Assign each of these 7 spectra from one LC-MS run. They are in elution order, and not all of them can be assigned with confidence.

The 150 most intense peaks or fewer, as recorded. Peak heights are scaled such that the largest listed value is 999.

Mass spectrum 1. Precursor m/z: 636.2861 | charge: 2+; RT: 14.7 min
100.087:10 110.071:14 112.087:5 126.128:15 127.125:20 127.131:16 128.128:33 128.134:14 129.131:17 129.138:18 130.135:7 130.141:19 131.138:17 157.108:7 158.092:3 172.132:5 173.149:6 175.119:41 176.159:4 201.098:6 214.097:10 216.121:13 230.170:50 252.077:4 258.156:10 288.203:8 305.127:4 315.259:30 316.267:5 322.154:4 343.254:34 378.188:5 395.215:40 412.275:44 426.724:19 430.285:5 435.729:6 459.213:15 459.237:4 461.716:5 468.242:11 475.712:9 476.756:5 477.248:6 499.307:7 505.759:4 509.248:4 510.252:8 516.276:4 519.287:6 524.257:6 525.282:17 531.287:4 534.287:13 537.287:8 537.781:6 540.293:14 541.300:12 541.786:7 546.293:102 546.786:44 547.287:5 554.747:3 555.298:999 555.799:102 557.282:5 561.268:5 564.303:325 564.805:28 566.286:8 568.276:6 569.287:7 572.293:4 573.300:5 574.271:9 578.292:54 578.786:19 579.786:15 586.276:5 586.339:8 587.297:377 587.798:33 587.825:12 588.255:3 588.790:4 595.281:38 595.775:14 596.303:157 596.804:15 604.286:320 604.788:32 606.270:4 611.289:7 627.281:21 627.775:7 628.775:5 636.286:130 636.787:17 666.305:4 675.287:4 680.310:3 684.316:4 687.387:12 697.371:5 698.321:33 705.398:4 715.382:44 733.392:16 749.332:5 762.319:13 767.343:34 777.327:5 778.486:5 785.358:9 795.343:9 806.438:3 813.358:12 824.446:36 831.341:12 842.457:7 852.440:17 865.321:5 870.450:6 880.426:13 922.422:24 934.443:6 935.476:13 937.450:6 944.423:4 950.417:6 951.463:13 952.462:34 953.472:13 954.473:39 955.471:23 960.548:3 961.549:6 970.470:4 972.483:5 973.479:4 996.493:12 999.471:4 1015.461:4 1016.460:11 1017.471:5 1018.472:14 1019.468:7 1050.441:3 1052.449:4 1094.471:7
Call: [+229.1629]-IS[+79.9663]SSEHM[+15.9949]R, very high, 98%
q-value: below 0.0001
Order taken from the database: none
Ions assigned: parent-H3PO4²⁺ (587.297), parent-CH4SO²⁺ (604.286), parent²⁺ (636.286), intact tag (230.170), b(5)-H3PO4 (715.382), b(2)-H3PO4 (412.275), y(1) (175.119), y(3)-CH4SO (395.215), b(1) (343.254), y(6)-CH4SO (698.321), reporter ion (128.128), parent-H3PO4²⁺ iso1 (587.798), parent-CH4SO²⁺ iso1 (604.788), a(1) (315.259), a(6) (922.422), parent-H2O²⁺ (627.281), reporter ion (127.125), reporter ion (130.141), b(6)-H3PO4²⁺ (426.724), reporter ion (129.138), reporter ion (131.138), reporter ion (129.131), b(6)-H3PO4 (852.440), parent²⁺ iso1 (636.787), reporter ion (127.131), y(3) (459.213), reporter ion (126.128), imm(H) (110.071), reporter ion (128.134), y(6) (762.319), y(7)-H3PO4 (831.341), b(5) (813.358), y(2)-CH4SO (258.156), b(5)-H2O (795.343), b(6)²⁺ (475.712), b(2) (510.252), b(4)-H3PO4 (586.339), y(5)-CH4SO (611.289), reporter ion (130.135), b(3)-H3PO4 (499.307), parent-NH3²⁺ (627.775), a(3) (569.287), y(1)-H2O (157.108), y(4)-CH4SO (524.257), b(6) (950.417), imm(R-NH3) (112.087), y(7)-CH4SO (865.321), y(5) (675.287), b(4)-H2O (666.305), y(2)-NH3 (305.127), b(7)-H3PO4 (999.471), b(4) (684.316), y(2) (322.154), y(1)-NH3 (158.092), y(4) (588.255)

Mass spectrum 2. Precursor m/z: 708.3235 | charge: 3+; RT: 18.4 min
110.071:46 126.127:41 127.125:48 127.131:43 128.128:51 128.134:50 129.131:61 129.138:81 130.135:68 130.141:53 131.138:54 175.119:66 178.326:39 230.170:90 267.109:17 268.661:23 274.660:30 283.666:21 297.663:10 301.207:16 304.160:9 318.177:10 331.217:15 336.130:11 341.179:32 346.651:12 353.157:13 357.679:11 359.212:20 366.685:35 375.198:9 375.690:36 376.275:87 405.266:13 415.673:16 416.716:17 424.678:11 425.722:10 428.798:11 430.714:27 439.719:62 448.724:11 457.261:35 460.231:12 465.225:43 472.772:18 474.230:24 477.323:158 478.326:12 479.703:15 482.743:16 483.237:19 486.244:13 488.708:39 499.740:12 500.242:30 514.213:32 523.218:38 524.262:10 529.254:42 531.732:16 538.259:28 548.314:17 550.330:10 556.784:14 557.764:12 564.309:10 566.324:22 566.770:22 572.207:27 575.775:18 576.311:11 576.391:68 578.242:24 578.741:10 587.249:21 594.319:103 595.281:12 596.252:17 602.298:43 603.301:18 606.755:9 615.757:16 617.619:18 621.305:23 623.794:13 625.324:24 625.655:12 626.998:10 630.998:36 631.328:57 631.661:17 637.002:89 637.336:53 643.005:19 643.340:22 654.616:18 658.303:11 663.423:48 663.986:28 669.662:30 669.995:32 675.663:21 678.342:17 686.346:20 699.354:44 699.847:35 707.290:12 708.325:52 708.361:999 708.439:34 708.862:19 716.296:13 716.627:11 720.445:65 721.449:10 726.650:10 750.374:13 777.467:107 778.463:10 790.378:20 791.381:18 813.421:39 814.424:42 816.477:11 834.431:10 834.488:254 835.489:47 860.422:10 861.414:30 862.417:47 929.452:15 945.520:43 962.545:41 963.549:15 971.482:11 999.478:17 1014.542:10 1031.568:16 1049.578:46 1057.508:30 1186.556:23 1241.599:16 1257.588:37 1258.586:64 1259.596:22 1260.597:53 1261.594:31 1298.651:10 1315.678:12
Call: [+229.1629]-ASS[+79.9663]HSS[+79.9663]QSQGGGSVTK[+229.1629], low, 60%; else [+229.1629]-AS[+79.9663]SHSS[+79.9663]QSQGGGSVTK[+229.1629], very low, 20%; else [+229.1629]-ASSHS[+79.9663]S[+79.9663]QSQGGGSVTK[+229.1629], very low, 5%; else [+229.1629]-ASS[+79.9663]HS[+79.9663]SQSQGGGSVTK[+229.1629], very low, 5%
Ions assigned under the best match: y(7) (834.488), y(2) (477.323), y(6) (777.467), b(4)-H3PO4 (594.319), intact tag (230.170), y(1) (376.275), reporter ion (129.138), reporter ion (130.135), y(3) (576.391), y(5) (720.445), reporter ion (129.131), reporter ion (131.138), reporter ion (130.141), parent³⁺ (708.325), reporter ion (128.128), reporter ion (128.134), reporter ion (127.125), y(4) (663.423), y(7) iso1 (835.489), y(9) (1049.578), imm(H) (110.071), y(8)-NH3 (945.520), reporter ion (127.131), y(8) (962.545), reporter ion (126.127), b(7)-H3PO4²⁺ (488.708), b(3)-H3PO4 (457.261), b(5)-H3PO4²⁺ (341.179), b(8)-H2O²⁺ (572.207), parent-H3PO4³⁺ (675.663), y(8)-H2O²⁺ (472.772), b(9)-H3PO4²⁺ (596.252), b(1) (301.207), y(9)-H2O (1031.568), y(8) iso1 (963.549), y(2) iso1 (478.326), b(4)²⁺ (346.651), y(7)-H2O (816.477), b(6)-H3PO4²⁺ (424.678), y(5) iso1 (721.449), b(4)-H3PO4²⁺ (297.663), y(6) iso1 (778.463)
Probably mixed in: [+229.1629]-EQDTSAHLER/2 at m/z 707.86, with y(1) (175.119), y(2) (304.160), b(3) (602.298), b(5) (790.378), y(7) (813.421), b(6) (861.414)

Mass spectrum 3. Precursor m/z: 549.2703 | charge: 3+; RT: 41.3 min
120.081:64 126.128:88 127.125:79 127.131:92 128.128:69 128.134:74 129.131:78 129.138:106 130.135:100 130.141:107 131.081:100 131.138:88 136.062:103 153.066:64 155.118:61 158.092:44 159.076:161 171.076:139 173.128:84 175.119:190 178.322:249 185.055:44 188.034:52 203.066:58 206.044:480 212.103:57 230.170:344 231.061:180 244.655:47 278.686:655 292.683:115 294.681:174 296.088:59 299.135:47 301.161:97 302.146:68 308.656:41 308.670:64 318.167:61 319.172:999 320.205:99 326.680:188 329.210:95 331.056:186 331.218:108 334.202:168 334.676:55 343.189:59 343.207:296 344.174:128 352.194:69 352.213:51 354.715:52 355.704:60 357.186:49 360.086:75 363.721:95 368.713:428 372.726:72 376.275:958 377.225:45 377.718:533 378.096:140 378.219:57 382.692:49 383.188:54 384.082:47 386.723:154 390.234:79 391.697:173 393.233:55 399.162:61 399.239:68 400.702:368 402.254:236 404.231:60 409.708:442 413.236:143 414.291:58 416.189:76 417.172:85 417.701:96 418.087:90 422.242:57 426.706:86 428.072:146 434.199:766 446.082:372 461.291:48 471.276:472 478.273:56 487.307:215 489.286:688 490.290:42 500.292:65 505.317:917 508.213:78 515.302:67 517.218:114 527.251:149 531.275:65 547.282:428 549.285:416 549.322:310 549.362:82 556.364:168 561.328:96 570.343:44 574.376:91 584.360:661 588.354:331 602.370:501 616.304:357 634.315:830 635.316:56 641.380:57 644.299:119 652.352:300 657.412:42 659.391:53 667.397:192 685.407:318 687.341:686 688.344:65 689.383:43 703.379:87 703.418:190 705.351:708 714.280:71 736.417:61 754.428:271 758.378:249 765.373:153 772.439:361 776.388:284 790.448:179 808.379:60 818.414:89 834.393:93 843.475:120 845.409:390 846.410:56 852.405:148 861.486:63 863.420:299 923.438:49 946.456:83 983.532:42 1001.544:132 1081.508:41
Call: [+229.1629]-TASLTSAAS[+79.9663]IDGSR, high, 85%; else [+229.1629]-TASLTS[+79.9663]AASIDGSR, very low, 10%
Order taken from the database: G12-S13
Ions assigned under the best match: y(3) (319.172), y(4) (434.199), b(3) (489.286), y(7)-H3PO4 (687.341), b(4)-H2O (584.360), b(4) (602.370), b(3)-H2O (471.276), y(5) (547.282), y(9)-H3PO4 (845.409), b(6)-H2O (772.439), y(6)-H3PO4 (616.304), intact tag (230.170), b(5)-H2O (685.407), y(8)-H3PO4 (758.378), b(2) (402.254), b(5) (703.418), y(1) (175.119), b(6) (790.448), b(9)-H3PO4 (1001.544), y(7)-H3PO4²⁺ (344.174), b(7)-H2O (843.475), b(1) (331.218), reporter ion (130.141), reporter ion (129.138), reporter ion (130.135), y(3)-H2O (301.161), reporter ion (127.131), a(4) (574.376), reporter ion (126.128), reporter ion (131.138), y(4)-NH3 (417.172), y(10)-H3PO4 (946.456), reporter ion (127.125), reporter ion (129.131), y(4)-H2O (416.189), reporter ion (128.134), y(6) (714.280), reporter ion (128.128), y(3)-NH3 (302.146), y(7)-H3PO4 iso1 (688.344), b(7) (861.486), y(9)-H3PO4 iso1 (846.410), a(3) (461.291), y(1)-NH3 (158.092), b(3) iso1 (490.290), y(6)-H3PO4²⁺ (308.656), b(9)-H2O (1081.508)

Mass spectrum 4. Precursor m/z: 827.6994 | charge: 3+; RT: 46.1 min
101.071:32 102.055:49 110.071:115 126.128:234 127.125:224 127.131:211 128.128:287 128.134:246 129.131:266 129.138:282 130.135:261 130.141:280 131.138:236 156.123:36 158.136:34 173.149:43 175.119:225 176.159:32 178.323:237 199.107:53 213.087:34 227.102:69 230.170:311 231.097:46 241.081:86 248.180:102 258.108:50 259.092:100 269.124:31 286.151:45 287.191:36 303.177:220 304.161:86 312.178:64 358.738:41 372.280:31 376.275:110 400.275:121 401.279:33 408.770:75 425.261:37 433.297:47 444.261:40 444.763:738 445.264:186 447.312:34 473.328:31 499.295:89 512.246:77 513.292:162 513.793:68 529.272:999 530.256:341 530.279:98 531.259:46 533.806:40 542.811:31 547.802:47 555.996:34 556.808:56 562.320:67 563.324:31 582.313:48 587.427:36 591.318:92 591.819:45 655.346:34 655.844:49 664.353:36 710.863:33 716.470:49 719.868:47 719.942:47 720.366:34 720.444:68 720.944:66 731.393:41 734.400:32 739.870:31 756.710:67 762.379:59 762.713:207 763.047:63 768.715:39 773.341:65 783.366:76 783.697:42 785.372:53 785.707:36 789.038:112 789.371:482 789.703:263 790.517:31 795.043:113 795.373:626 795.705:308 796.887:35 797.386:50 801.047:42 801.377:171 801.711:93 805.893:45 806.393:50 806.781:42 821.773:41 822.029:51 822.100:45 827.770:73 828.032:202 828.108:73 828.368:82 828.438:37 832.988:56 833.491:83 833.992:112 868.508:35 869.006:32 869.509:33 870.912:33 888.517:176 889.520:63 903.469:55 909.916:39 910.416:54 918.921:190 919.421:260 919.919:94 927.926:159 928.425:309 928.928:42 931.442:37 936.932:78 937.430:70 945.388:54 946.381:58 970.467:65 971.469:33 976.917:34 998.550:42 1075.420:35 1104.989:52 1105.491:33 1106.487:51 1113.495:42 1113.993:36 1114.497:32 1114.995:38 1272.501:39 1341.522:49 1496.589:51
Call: [+229.1629]-K[+229.1629]EGDHS[+79.9663]SQEGDEDPEQR, moderate, 65%; else [+229.1629]-K[+229.1629]EGDHSS[+79.9663]QEGDEDPEQR, very low, 35%
Ions assigned under the best match: y(4) (529.272), b(4)²⁺ (444.763), intact tag (230.170), b(13)-H3PO4²⁺ iso1 (928.425), reporter ion (128.128), reporter ion (129.138), reporter ion (130.141), reporter ion (129.131), reporter ion (130.135), reporter ion (128.134), reporter ion (131.138), reporter ion (126.128), y(1) (175.119), reporter ion (127.125), y(2) (303.177), reporter ion (127.131), b(4)²⁺ iso1 (445.264), b(4) (888.517), b(5)²⁺ (513.292), b(13)-H3PO4²⁺ (927.926), imm(H) (110.071), parent-H3PO4³⁺ (795.043), y(4) iso1 (530.279), b(7)-H3PO4²⁺ (591.318), y(4)-NH3 (512.246), b(5)²⁺ iso1 (513.793), y(6) (773.341), b(4) iso1 (889.520), y(8) (945.388), parent-NH3³⁺ (822.029), b(11)-H3PO4²⁺ iso1 (806.393), b(8)-H3PO4²⁺ iso1 (655.844), imm(E) (102.055), b(2) (716.470), b(9)-H3PO4²⁺ (719.868), b(6)-H3PO4²⁺ (547.802), y(2)-NH3 (286.151), b(7)-H3PO4²⁺ iso1 (591.819), b(11)-H3PO4²⁺ (805.893), b(13)-H3PO4²⁺ iso2 (928.928), b(2)²⁺ (358.738), y(11)-NH3 (1272.501), b(1) (587.427), b(8)-H3PO4²⁺ (655.346), b(9)-H3PO4²⁺ iso1 (720.366), b(13)²⁺ (976.917), imm(Q) (101.071)

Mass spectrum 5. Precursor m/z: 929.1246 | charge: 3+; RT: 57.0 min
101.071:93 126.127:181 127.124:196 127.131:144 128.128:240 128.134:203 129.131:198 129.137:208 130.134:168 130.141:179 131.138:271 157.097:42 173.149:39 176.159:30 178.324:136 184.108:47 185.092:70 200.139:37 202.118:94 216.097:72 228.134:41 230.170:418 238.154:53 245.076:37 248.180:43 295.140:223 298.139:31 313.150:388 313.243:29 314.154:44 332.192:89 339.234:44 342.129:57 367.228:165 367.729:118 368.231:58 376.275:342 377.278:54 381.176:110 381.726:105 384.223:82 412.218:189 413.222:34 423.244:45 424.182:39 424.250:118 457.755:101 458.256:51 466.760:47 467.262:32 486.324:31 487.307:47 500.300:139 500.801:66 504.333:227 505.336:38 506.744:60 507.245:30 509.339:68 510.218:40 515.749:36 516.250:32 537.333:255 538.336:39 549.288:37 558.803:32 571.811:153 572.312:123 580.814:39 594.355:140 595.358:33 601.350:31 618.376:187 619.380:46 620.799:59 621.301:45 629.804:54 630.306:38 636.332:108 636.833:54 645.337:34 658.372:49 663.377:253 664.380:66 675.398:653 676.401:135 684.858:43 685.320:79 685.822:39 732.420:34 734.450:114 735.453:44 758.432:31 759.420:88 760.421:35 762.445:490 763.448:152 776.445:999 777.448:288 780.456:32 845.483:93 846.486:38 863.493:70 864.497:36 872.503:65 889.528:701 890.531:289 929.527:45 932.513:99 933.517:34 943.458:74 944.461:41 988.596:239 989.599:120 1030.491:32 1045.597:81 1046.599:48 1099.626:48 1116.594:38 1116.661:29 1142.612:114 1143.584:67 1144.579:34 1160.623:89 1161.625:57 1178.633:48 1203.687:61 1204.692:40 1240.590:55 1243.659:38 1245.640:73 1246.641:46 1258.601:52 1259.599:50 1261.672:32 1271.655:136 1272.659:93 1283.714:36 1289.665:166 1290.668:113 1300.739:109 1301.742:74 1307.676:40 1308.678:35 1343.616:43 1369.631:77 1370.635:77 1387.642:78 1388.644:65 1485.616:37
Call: [+229.1629]-HGIGS[+79.9663]VTS[+79.9663]IDEPSQVITGNQK[+229.1629], high, 95%
Order taken from the database: V6-E11
Ions assigned: y(5) (776.445), y(6) (889.528), y(4) (675.398), b(6)-H3PO4 (762.445), intact tag (230.170), int PSQ (313.150), y(1) (376.275), y(6) iso1 (890.531), y(5) iso1 (777.448), reporter ion (131.138), b(3) (537.333), b(5)-H3PO4 (663.377), reporter ion (128.128), y(7) (988.596), y(2) (504.333), int PSQ-H2O (295.140), reporter ion (129.137), reporter ion (128.134), reporter ion (129.131), reporter ion (127.124), int PSQV (412.218), y(3) (618.376), reporter ion (126.127), reporter ion (130.141), reporter ion (130.134), b(1) (367.228), b(6)-H3PO4 iso1 (763.448), reporter ion (127.131), b(4) (594.355), y(4) iso1 (676.401), y(7) iso1 (989.599), b(2) (424.250), b(5)²⁺ (381.176), y(10) (1300.739), b(6)-H3PO4²⁺ (381.726), imm(Q) (101.071), b(5)-H3PO4²⁺ (332.192), y(5)-NH3 (759.420), b(11)-H3PO4 (1387.642), y(10) iso1 (1301.742), b(7)-H2O (943.458), int SQ (216.097), int PS (185.092), b(7)-H3PO4 (863.493), a(3) (509.339), b(9)-H3PO4 (1143.584), b(5)-H3PO4 iso1 (664.380), y(6)-NH3 (872.503), b(11)-H3PO4 iso1 (1388.644), y(9) (1203.687), b(1) iso1 (368.231), int DEP (342.129), y(1) iso1 (377.278), b(10)-H3PO4²⁺ (629.804), b(10)-H3PO4 (1258.601), b(10)-H3PO4 iso1 (1259.599), y(4)-NH3 (658.372), y(8)-NH3 (1099.626), y(2)-NH3 (487.307), y(3) iso1 (619.380), int PSQ iso1 (314.154), a(1) (339.234), int PS-CO (157.097), b(7)-H2O iso1 (944.461), int QV (228.134), y(9) iso1 (1204.692), b(3) iso1 (538.336), b(10)-H3PO4²⁺ iso1 (630.306), y(2) iso1 (505.336), int DE (245.076), b(11) (1485.616), int QV-CO (200.139), y(10)-NH3 (1283.714), b(8)-H3PO4²⁺ (515.749), b(7)-H3PO4 iso1 (864.497), y(5)-NH3 iso1 (760.421), b(9)-H3PO4 iso1 (1144.579), int PSQV iso1 (413.222), b(4) iso1 (595.358), b(8)-H3PO4 (1030.491), b(8)-H3PO4²⁺ iso1 (516.250), y(3)-NH3 (601.350), y(5)-H2O (758.432), y(2)-H2O (486.324), y(8) (1116.661)

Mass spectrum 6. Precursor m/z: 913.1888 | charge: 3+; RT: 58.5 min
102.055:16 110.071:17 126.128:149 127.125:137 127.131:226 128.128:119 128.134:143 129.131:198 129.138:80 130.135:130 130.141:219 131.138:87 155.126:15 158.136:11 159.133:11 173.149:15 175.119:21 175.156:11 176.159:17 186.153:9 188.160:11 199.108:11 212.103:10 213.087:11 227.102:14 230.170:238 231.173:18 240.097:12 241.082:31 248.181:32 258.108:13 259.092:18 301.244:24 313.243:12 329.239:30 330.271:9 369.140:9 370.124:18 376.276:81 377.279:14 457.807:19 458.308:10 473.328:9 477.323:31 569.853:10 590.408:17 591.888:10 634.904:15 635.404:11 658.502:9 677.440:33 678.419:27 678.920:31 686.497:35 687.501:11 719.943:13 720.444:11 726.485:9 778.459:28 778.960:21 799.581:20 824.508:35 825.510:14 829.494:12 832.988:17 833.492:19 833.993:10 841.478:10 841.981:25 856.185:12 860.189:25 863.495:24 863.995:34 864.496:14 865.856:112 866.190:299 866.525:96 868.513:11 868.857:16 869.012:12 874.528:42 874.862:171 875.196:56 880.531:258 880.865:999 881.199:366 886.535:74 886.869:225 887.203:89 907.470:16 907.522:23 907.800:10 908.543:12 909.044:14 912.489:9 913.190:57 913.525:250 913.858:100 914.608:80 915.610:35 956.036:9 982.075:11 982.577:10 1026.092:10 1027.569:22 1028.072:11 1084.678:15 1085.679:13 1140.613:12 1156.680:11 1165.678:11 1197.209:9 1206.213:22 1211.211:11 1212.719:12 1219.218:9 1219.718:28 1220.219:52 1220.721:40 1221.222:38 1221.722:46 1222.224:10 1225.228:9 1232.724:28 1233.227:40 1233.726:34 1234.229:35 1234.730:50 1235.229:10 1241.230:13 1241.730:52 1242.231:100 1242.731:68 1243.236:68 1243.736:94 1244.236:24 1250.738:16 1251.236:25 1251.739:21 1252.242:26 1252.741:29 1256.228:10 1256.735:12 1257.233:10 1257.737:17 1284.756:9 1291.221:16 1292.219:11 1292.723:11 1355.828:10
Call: [+229.1629]-VK[+229.1629]IDTS[+79.9663]AESSK[+229.1629]FSLTK[+229.1629], low, 60%; else [+229.1629]-VK[+229.1629]IDT[+79.9663]SAESSK[+229.1629]FSLTK[+229.1629], very low, 35%
Ions assigned under the best match: parent-H3PO4³⁺ (880.531), intact tag (230.170), reporter ion (127.131), reporter ion (130.141), reporter ion (129.131), reporter ion (126.128), reporter ion (128.134), reporter ion (127.125), reporter ion (130.135), reporter ion (128.128), reporter ion (131.138), y(1) (376.276), reporter ion (129.138), parent³⁺ (913.190), b(2) (686.497), y(5) (824.508), y(12)-H3PO4²⁺ iso1 (863.995), y(4) (677.440), y(2) (477.323), y(8)²⁺ iso1 (678.920), b(1) (329.239), y(10)²⁺ (778.459), y(8)²⁺ (678.419), a(1) (301.244), y(12)-H3PO4²⁺ (863.495), parent-NH3³⁺ (907.522), y(10)²⁺ iso1 (778.960), b(3) (799.581), b(4)²⁺ (457.807), intact tag iso1 (231.173), y(3) (590.408), imm(E) (102.055), b(6)-H3PO4 (1084.678), y(7)²⁺ (634.904), y(5) iso1 (825.510), b(11)-H3PO4²⁺ iso1 (909.044), y(12)-H3PO4²⁺ iso2 (864.496), y(1) iso1 (377.279), b(6)-H3PO4 iso1 (1085.679), b(11)-H3PO4²⁺ (908.543), y(7)²⁺ iso1 (635.404), b(12)-H3PO4²⁺ (982.075), b(2) iso1 (687.501), y(8) (1355.828), b(12)-H3PO4²⁺ iso1 (982.577), b(4)²⁺ iso1 (458.308), b(8)-H3PO4 (1284.756), a(2) (658.502)

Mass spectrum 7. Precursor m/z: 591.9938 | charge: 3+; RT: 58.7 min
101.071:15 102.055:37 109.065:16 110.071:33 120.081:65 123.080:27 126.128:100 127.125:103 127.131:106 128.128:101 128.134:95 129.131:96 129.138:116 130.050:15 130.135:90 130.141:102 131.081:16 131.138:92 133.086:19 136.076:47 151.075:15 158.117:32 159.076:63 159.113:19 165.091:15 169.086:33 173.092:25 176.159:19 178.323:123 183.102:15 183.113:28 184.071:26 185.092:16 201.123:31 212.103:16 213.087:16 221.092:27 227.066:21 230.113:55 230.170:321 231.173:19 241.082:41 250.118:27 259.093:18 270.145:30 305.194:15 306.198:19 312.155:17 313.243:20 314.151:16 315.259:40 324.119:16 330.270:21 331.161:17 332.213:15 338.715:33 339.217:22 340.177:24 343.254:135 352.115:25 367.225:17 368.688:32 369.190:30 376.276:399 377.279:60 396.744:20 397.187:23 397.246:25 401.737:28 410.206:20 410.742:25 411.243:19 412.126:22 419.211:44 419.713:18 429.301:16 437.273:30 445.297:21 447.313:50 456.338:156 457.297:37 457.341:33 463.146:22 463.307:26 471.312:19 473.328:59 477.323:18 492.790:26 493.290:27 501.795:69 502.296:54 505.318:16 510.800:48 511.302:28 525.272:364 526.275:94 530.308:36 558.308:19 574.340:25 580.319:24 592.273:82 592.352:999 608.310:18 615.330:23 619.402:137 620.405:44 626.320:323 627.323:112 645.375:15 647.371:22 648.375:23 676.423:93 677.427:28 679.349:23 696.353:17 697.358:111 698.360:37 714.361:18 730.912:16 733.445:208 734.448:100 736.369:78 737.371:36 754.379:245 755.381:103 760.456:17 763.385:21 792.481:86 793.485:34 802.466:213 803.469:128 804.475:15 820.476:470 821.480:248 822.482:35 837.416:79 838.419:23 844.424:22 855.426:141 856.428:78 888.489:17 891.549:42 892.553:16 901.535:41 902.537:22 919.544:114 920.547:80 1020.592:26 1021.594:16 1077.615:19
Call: [+229.1629]-IIYGGSVTGATC[+45.9877]K[+229.1629], very high, 99%
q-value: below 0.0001
Order taken from the database: none
Ions assigned: b(6) (820.476), y(1) (376.276), y(2) (525.272), y(3) (626.320), intact tag (230.170), b(6) iso1 (821.480), y(5) (754.379), b(6)-H2O (802.466), b(5) (733.445), b(2) (456.338), y(6) (855.426), b(3) (619.402), b(1) (343.254), b(6)-H2O iso1 (803.469), reporter ion (129.138), b(7) (919.544), y(3) iso1 (627.323), y(4) (697.358), reporter ion (127.131), y(5) iso1 (755.381), reporter ion (127.125), reporter ion (130.141), reporter ion (128.128), reporter ion (126.128), b(5) iso1 (734.448), reporter ion (129.131), reporter ion (128.134), y(2) iso1 (526.275), b(4) (676.423), reporter ion (131.138), reporter ion (130.135), a(6) (792.481), b(7) iso1 (920.547), y(6)-H2O (837.416), y(5)-H2O (736.369), y(6) iso1 (856.428), int TG (159.076), y(1) iso1 (377.279), int TGA (230.113), imm(Y) (136.076), b(3) iso1 (620.405), y(6)-H2O²⁺ (419.211), a(7) (891.549), b(7)-H2O (901.535), a(1) (315.259), y(4) iso1 (698.360), y(5)-H2O iso1 (737.371), b(6) iso2 (822.482), a(6) iso1 (793.485), b(2) iso1 (457.341), y(5)-H2O²⁺ (368.688), int VT (201.123), y(5)-H2O²⁺ iso1 (369.190), b(4) iso1 (677.427), int VT-H2O (183.113), int YG (221.092), b(8) (1020.592), int AT (173.092), y(4)-H2O²⁺ (340.177), y(4)-H2O (679.349), y(6)-H2O iso1 (838.419), b(7)-H2O iso1 (902.537), intact tag iso1 (231.173), b(9) (1077.615), y(3)-H2O (608.310), y(6)-H2O²⁺ iso1 (419.713), int TGAT (331.161), int TGA-H2O (212.103), b(8) iso1 (1021.594), int TG-CO (131.081), a(7) iso1 (892.553), b(6)-H2O iso2 (804.475)

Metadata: The sample under study is from Mus musculus. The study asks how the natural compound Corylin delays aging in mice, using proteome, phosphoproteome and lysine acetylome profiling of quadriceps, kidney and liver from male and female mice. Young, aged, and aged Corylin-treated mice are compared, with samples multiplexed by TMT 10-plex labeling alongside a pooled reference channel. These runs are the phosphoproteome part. Recorded for this sample: strain: C57BL/6J; material: quadriceps muscle; extract: TiO2 phosphopeptide enrichment (acetyl-lysine flow-through); sex: female; mixed groups: young, aged, aged + Corylin, pooled reference. Enzyme used for proteolysis: trypsin. The instrument in this experiment was Orbitrap Fusion Lumos.